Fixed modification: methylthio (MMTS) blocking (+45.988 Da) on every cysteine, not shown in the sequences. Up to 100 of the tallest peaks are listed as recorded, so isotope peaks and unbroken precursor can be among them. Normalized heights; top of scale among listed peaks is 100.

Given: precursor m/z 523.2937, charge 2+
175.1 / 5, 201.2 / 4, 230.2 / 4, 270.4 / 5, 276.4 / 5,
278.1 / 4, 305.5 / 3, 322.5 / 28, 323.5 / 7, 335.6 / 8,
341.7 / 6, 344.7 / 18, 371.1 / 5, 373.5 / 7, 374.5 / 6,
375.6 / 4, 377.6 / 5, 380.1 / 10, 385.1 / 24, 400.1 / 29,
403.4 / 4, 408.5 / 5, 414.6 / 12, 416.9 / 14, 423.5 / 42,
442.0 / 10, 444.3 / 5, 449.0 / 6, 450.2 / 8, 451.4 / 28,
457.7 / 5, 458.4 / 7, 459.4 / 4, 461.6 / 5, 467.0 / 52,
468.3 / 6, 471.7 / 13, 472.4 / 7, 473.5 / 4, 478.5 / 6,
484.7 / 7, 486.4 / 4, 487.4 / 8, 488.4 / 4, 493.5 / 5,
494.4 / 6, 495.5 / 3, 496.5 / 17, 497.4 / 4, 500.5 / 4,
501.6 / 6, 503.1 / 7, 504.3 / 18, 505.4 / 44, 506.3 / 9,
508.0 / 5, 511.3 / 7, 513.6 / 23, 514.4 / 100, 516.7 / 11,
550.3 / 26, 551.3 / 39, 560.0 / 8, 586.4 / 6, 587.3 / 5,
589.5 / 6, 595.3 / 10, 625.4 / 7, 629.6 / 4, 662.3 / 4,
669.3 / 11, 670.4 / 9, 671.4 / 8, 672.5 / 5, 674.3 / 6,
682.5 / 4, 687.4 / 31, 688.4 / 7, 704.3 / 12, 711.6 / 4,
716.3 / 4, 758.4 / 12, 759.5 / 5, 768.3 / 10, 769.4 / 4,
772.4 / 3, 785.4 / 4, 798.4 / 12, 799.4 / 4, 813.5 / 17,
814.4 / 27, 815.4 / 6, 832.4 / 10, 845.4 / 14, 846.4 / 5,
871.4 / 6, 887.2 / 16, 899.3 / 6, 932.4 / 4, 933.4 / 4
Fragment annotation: prec-18^2 at 514.4; y8^2 at 467.0; y7^2 at 423.5; y5 at 687.4; y3 at 451.4; y4 at 550.3; y7 at 845.4; y6 or b7 at 758.4; b6 at 595.3; y5 13C at 688.4; b8 at 871.4; y7 13C at 846.4; y1 at 175.1; b2 at 201.2
Assignment: LSSAHVYIR, firm, 99%
Mods: none
Chemical formula: C47H76N14O13
Calculated monoisotopic mass: 1044.5716 Da
Explained intensity: 31%
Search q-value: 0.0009
Source protein: Coiled-coil domain-containing protein 25 (BEMITA_LOCUS1602, A0A9P0EZJ2)
Neutral mass: 1044.573 Da
Order taken from the database: S3-A4, Y7-I8

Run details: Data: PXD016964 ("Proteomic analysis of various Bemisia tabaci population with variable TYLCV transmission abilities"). Species: Bemisia tabaci. Adults ground in liquid nitrogen, TCA-acetone precipitation, urea solubilisation, DTT reduction, MMTS blocking, trypsin digestion, SPE desalting; nanoLC C18 on LTQ Orbitrap Velos, top-10 DDA, triplicate injections with blanks. Conditions of this sample: material: whole adult insects; medium: cotton seedlings. Peptides were produced with trypsin as the protease. Acquisition instrument: LTQ Orbitrap Velos. The fragment scans are low resolution (about ±0.5 m/z).